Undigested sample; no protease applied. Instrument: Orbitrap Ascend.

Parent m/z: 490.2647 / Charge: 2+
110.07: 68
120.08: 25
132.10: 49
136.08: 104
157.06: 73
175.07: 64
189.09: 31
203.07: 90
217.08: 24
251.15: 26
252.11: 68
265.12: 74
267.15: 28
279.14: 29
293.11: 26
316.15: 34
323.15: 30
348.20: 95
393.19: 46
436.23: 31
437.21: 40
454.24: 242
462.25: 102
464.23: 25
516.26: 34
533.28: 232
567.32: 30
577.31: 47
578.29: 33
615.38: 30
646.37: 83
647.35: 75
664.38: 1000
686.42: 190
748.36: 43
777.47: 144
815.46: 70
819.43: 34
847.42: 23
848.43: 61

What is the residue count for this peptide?
9 residues.

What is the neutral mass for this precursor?
The neutral mass is 978.515 Da, from (m/z − 1.00728) × 2.

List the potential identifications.
SDIPIHNAL
P(correct): 99%

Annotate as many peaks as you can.
132.10	y1
454.24	y4
567.32	y5
664.38	y6
777.47	y7
203.07	b2
316.15	b3
848.43	b8
436.23	y4-H2O
437.21	y4-NH3
647.35	y6-NH3
175.07	a2
251.15	IH internal
252.11	HN internal
323.15	HNA internal
348.20	PIH internal
462.25	PIHN internal
533.28	PIHNA internal
110.07	imm. H

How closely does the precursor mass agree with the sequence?
Expected m/z 490.2640; deviation +1.4 ppm.

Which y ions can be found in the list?
y1, y4, y5, y6 and y7.